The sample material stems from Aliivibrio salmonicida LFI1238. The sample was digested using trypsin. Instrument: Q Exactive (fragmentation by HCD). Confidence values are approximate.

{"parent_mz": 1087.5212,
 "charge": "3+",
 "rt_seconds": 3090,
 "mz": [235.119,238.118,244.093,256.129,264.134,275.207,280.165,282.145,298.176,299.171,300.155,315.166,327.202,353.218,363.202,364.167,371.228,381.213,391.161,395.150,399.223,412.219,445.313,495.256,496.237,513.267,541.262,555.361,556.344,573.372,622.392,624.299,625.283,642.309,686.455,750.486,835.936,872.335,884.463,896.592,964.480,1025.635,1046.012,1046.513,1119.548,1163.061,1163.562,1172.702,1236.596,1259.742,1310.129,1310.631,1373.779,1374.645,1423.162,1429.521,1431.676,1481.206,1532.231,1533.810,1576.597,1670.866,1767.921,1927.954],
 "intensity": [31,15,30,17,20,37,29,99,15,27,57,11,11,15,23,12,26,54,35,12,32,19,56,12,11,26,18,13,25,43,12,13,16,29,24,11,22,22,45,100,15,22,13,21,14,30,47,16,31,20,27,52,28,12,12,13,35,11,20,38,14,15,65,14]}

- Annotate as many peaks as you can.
  235.119 [internal PH], 244.093 [internal NE], 275.207 [y2], 280.165 [internal PTV-H2O], 282.145 [b3-H2O], 298.176 [internal PTV], 299.171 [internal IQG], 300.155 [b3], 315.166 [internal TVN], 371.228 [a4], 381.213 [b4-H2O], 391.161 [internal NEF], 395.150 [internal C[Carbamidomethyl]PH], 399.223 [b4], 412.219 [internal PTVN], 445.313 [y4], 495.256 [b5-H2O], 496.237 [b5-NH3], 513.267 [b5], 541.262 [internal PTVNE], 556.344 [y5-NH3], 573.372 [y5], 622.392 [internal PLIQGL], 624.299 [b6-H2O], 625.283 [b6-NH3], 642.309 [b6], 686.455 [y6], 835.936 [y14^2], 884.463 [y15^2], 896.592 [y8], 964.480 [y16^2], 1025.635 [y9], 1046.012 [y17^2], 1046.513 [y17^2 13C], 1119.548 [y18^2], 1163.061 [y19^2], 1163.562 [y19^2 13C], 1172.702 [y10], 1236.596 [y20^2], 1259.742 [y11], 1310.129 [y21^2], 1310.631 [y21^2 13C], 1373.779 [y12], 1374.645 [y22^2], 1423.162 [y23-NH3^2], 1431.676 [y23^2], 1481.206 [y24^2], 1533.810 [y13], 1670.866 [y14], 1767.921 [y15], 1927.954 [y16]

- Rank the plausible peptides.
  TPTVNEFFSFYC[Carbamidomethyl]PHC[Carbamidomethyl]NSFEPLIQGLKK
How sure: 99%

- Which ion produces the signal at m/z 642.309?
  The signal at m/z 642.309 corresponds to b6, namely the first 6 residues (TPTVNE), charge 1+.

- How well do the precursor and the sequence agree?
  m/z (calc) = 1087.5230; error = -1.6 ppm.